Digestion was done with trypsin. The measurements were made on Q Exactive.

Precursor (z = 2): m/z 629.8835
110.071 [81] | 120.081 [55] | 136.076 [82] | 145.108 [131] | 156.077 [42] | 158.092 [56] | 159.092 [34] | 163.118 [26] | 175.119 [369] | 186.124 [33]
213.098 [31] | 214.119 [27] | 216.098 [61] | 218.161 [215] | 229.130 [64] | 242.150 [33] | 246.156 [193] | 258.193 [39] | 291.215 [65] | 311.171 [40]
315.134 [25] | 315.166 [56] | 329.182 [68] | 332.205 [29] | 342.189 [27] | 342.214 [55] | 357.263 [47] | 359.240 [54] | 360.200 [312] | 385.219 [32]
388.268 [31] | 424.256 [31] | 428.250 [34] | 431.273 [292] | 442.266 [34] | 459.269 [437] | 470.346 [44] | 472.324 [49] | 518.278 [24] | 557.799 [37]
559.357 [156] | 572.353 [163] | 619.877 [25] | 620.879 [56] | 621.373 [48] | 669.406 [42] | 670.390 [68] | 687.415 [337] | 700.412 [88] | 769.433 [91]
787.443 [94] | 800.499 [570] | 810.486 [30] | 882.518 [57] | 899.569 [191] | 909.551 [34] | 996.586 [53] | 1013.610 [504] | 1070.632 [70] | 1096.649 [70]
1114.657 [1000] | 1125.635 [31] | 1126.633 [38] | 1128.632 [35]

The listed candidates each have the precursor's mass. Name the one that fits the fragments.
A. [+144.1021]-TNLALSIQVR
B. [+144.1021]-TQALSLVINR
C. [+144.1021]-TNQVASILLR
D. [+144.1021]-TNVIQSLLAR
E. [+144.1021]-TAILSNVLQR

Answer: D
b and y ions with a match: 5 for A, 3 for B, 5 for C, 14 for D and 3 for E.

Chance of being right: 99%
Interpreted peaks:
y1	175.119
y3	359.240
y4	472.324
y5	559.357
y6	687.415
y7	800.499
y8	899.569
b1	246.156
b2	360.200
b3	459.269
b4	572.353
b5	700.412
b6	787.443
b8	1013.610
y1-NH3	158.092
y2-NH3	229.130
y3-NH3	342.214
y6-H2O	669.406
y6-NH3	670.390
b2-H2O	342.189
b6-H2O	769.433
b7-H2O	882.518
b8-NH3	996.586
a1	218.161
a2	332.205
a3	431.273
prec-H2O++	620.879
prec-NH3++	621.373
internal NV-CO	186.124
internal NV	214.119
internal QS	216.098
internal IQ	242.150
internal IQS-H2O	311.171
internal IQS	329.182
internal VIQS	428.250
internal IQSL	442.266
tag ion	145.108